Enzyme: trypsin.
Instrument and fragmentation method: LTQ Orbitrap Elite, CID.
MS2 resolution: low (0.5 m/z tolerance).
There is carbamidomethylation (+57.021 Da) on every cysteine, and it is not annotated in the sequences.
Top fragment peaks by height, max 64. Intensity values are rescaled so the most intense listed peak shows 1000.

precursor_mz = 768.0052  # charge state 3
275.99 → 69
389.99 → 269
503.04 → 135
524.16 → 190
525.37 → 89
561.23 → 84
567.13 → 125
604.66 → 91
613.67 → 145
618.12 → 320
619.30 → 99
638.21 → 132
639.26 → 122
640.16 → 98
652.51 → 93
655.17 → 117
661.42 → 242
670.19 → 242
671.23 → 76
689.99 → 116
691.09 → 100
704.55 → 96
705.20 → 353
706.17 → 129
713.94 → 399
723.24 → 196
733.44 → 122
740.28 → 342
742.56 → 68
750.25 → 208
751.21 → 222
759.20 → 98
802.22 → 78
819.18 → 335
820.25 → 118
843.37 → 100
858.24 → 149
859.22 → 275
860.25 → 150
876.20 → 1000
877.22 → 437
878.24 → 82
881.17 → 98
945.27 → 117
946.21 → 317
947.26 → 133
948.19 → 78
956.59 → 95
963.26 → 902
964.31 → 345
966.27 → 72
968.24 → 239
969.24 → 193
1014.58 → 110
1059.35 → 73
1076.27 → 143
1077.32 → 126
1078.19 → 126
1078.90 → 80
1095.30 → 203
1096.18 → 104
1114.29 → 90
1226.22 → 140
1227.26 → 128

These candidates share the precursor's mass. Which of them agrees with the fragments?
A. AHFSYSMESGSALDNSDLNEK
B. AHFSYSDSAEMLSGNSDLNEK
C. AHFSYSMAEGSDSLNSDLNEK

Pick B, AHFSYSDSAEMLSGNSDLNEK. How many b and y ions match? 11 for A, 20 for B and 12 for C.

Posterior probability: 99%
Peak annotations: 876.20 [y8], 963.26 [y9], 877.22 [y8 13C], 713.94 [b13^2], 705.20 [y6], 964.31 [y9 13C], 819.18 [y7], 618.12 [y5], 946.21 [y9-NH3], 859.22 [y8-NH3], 389.99 [y3], 670.19 [b12^2], 1095.30 [b10], 860.25 [y8-NH3 13C], 858.24 [y8-H2O], 613.67 [b11^2], 1076.27 [y10], 1226.22 [b11], 503.04 [y4], 947.26 [y9-NH3 13C], 706.17 [y6 13C], 1227.26 [b11 13C], 1078.19 [b20^2], 820.25 [y7 13C], 945.27 [y9-H2O], 1096.18 [b10 13C], 619.30 [y5 13C], 704.55 [y13^2 or b13-H2O^2], 956.59 [b18^2], 604.66 [y11^2 or b11-H2O^2], 802.22 [y7-NH3], 1059.35 [y10-NH3], 966.27 [b9], 275.99 [y2], 742.56 [b14^2]